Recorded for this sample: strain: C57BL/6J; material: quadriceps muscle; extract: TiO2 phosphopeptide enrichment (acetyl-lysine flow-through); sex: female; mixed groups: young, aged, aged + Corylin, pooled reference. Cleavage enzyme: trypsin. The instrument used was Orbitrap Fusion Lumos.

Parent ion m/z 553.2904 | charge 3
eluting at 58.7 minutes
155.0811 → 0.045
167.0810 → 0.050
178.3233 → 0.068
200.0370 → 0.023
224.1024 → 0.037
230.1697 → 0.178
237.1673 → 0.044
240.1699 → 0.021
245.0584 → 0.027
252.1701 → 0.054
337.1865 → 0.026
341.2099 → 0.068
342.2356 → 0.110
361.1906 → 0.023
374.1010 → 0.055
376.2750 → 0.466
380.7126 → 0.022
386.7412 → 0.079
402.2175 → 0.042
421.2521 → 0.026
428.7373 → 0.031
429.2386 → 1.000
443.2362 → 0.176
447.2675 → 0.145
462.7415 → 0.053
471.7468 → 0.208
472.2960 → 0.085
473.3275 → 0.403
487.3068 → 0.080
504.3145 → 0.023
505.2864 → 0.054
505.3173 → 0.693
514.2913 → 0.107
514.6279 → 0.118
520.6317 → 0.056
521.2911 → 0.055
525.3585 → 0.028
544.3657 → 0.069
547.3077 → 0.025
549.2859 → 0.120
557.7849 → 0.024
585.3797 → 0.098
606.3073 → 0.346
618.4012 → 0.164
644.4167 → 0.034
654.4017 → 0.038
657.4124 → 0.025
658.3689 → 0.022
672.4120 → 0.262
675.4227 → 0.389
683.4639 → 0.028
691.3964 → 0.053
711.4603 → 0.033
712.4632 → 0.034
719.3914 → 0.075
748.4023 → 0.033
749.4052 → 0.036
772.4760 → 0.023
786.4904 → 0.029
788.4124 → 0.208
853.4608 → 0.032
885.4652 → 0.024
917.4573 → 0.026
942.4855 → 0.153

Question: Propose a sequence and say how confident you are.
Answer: [+229.1629]-DGFGLS[+79.9663]PGIEK[+229.1629] 0.99

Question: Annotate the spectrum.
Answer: y(1) 376.2750, y(2) 505.3173, y(3) 618.4012, y(4) 675.4227, y(5) 772.4760, y(5)^2 386.7412, b(2) 402.2175, b(3) 549.2859, b(4) 606.3073, b(5) 719.3914, y(2)-H2O 487.3068, y(4)-H2O 657.4124, y(6)-H3PO4^2 421.2521, b(6)-H3PO4 788.4124, b(7)-H3PO4 885.4652, b(8)-H3PO4 942.4855, a(3) 521.2911, a(5) 691.3964, prec-H3PO4^3 520.6317, internal PG 155.0811, cleaved tag 230.1697

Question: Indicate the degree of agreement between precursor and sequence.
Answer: Calculated m/z 553.2916 implies an error of -2.2 ppm.